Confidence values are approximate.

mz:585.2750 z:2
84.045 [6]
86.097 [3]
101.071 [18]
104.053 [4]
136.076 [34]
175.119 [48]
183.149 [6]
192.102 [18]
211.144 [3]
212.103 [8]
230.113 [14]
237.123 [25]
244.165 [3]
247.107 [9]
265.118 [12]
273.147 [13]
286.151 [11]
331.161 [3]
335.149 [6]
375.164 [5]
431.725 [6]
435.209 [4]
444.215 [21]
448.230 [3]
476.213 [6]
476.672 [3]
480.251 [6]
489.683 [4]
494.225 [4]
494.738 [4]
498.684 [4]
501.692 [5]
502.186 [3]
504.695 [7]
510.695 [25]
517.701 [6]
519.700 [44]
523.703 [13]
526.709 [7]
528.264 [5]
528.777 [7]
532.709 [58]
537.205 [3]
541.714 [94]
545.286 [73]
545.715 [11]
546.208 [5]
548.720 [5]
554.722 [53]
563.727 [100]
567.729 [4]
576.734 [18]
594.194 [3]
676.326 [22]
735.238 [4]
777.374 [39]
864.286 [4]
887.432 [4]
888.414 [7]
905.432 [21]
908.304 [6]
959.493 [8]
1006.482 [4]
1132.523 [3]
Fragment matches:
  84.045 imm Q-NH3
  86.097 imm L/I
  101.071 imm Q
  104.053 imm M
  136.076 imm Y
  175.119 y1
  237.123 a2
  247.107 b2-H2O
  265.118 b2
  273.147 y4^2
  331.161 internal TQT
  335.149 y2
  375.164 b3-H2O
  444.215 y7-H2O^2
  448.230 y3
  476.213 b4-H2O
  494.225 b4
  494.738 y8-H2O^2
  528.264 y4-NH3
  545.286 y4
  676.326 y5
  777.374 y6
  888.414 y7-NH3
  905.432 y7
  1006.482 y8
Likeliest peptide: YTQTMPIC(cam)R
Est. probability: 0.99
Also possible: -
Mods: carbamidomethylation on C8
Elemental formula: C49H80N14O15S2
Calculated mass: 1168.5369 Da
Mass error: -1.2 ppm
Intensity explained: 40%
Cleavages seen: 8 of 8
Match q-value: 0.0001
Source protein: glutathione transferase (PSYICH_LOCUS2702, A0A9P0CK29)
Location: 62-70
Taxon: Psylliodes chrysocephalus

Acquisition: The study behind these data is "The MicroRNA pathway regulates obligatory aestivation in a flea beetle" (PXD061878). The analysed material came from Psylliodes chrysocephalus. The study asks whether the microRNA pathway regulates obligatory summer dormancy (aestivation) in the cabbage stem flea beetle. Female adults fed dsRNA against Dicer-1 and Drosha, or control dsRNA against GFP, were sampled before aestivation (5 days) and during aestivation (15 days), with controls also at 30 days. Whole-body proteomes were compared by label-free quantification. Sample details: material: whole body, adult females (pool of 4). For digestion, trypsin was used. Note that the data were acquired on Q Exactive with HCD fragmentation.